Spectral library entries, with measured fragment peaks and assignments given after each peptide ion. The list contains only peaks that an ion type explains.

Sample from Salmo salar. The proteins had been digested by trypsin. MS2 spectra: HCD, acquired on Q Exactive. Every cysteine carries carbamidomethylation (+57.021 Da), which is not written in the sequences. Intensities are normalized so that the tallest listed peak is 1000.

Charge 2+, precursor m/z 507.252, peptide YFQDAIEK
101.071  52 (imm. Q)
120.081  336 (imm. F)
129.103  59 (y1-H2O)
130.087  60 (y1-NH3)
136.076  1000 (imm. Y)
147.113  83 (y1)
243.135  22 (IE internal)
244.093  41 (QD internal)
258.146  91 (y2-H2O)
276.156  60 (y2)
283.144  431 (a2)
300.157  27 (DAI internal)
311.139  47 (b2)
315.131  79 (QDA internal)
389.240  44 (y3)
391.161  25 (FQD internal)
460.279  82 (y4)
462.196  19 (FQDA internal)
575.304  91 (y5)
685.352  44 (y6-H2O)
686.338  124 (y6-NH3)
703.365  135 (y6)
850.428  84 (y7)
Conf.: 0.99

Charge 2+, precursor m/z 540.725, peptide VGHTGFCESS
102.056  496 (imm. E)
106.050  889 (y1)
110.072  523 (imm. H)
120.081  502 (imm. F)
129.103  144 (a2)
133.043  857 (imm. C(cam))
175.072  694 (y2-H2O)
189.089  70 (ES-CO internal)
193.082  1000 (y2)
195.088  152 (GH internal)
199.072  417 (ES-H2O internal)
217.082  211 (ES internal)
239.115  151 (HT internal)
262.087  122 (CE-CO internal)
272.069  101 (CE-H2O internal)
276.146  81 (b3-H2O)
290.081  316 (CE internal)
294.157  363 (b3)
296.135  138 (GHT internal)
308.105  82 (FC internal)
377.112  126 (CES internal)
380.164  109 (b7^2+)
395.206  236 (b4)
434.212  99 (b5-H2O)
452.223  119 (b5)
571.299  228 (a6)
581.281  241 (b6-H2O)
599.294  564 (b6)
741.310  210 (b7-H2O)
759.322  232 (b7)
870.353  133 (b8-H2O)
888.368  263 (b8)
Conf.: 0.99

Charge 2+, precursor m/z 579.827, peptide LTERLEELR
102.055  44 (imm. E)
112.087  70 (imm. R-NH3)
158.092  120 (y1-NH3)
175.119  617 (y1)
187.144  115 (a2)
197.128  168 (b2-H2O)
215.139  78 (b2)
231.099  29 (TE internal)
271.175  61 (y2-NH3)
288.203  1000 (y2)
408.240  160 (y6^2+)
417.246  100 (y3)
472.759  32 (y7^2+)
483.258  33 (b4-NH3)
500.277  57 (b4)
523.288  33 (y8^2+)
528.276  34 (y4-H2O)
546.288  76 (y4)
570.823  169 (precursor-H2O^2+)
659.372  136 (y5)
714.416  36 (a6)
742.408  154 (b6)
798.444  55 (y6-NH3)
843.456  137 (a7)
871.452  546 (b7)
927.493  94 (y7-NH3)
984.531  108 (b8)
1028.535  73 (y8-NH3)
Conf.: 0.99